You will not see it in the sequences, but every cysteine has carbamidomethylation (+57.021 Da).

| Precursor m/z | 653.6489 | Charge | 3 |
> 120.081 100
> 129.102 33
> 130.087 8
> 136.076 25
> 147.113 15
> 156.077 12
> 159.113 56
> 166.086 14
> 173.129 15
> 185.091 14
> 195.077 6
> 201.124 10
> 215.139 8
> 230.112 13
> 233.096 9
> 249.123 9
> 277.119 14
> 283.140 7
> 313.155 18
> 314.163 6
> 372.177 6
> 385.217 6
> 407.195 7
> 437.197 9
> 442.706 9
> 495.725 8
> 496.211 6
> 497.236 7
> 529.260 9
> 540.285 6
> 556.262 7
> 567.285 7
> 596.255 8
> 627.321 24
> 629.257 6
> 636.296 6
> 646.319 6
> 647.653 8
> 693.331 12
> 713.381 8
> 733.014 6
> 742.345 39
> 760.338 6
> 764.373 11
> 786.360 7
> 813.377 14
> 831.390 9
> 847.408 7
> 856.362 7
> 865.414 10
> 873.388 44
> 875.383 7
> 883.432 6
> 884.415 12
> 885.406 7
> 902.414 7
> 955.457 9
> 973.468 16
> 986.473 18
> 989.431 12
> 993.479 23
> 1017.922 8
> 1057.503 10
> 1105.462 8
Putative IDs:
- EMKEELAAALMDSHQQK	0.99
Modifications: none | Monoisotopic mass: 1957.9237 Da | Precursor mass error: +0.6 ppm | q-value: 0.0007 | From protein: Probable protease SohB (sohB, P0AG14) | Location: 53-69 | Protein's organism: Escherichia coli | Neutral mass: 1957.925 Da
Assignments: 873.388 = y7, 742.345 = y6, 129.102 = y1-H2O, 627.321 = y5, 986.473 = y8, 973.468 = b9, 147.113 = y1, 813.377 = b7-H2O, 884.415 = b8-H2O, 1057.503 = y9, 529.260 = y9++, 442.706 = b8-H2O++, 831.390 = b7, 955.457 = b9-H2O, 233.096 = a2, 437.197 = y7++, 130.087 = y1-NH3, 647.653 = precursor-H2O+++, 856.362 = y7-NH3, 885.406 = b8-NH3, 902.414 = b8, 407.195 = b7-H2O++, 556.262 = y10-NH3++, 385.217 = y3-H2O, 629.257 = b5-H2O, 540.285 = y4, 314.163 = y5++, 372.177 = int. EEL

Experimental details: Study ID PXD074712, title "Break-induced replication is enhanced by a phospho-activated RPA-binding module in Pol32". Species listed for the study: Escherichia coli and Saccharomyces cerevisiae. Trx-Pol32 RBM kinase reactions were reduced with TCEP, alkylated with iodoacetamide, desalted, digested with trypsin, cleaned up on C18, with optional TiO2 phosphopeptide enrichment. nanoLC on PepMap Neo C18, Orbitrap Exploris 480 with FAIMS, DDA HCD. Sample conditions: material: recombinant Trx-Pol32 RBM (aa 248-264) fusion protein expressed in E. coli; treatment: in vitro kinase reaction with TAP-tagged Rim11. Digested with trypsin. Peptides were fragmented with HCD and the spectra were recorded on Orbitrap Exploris 480.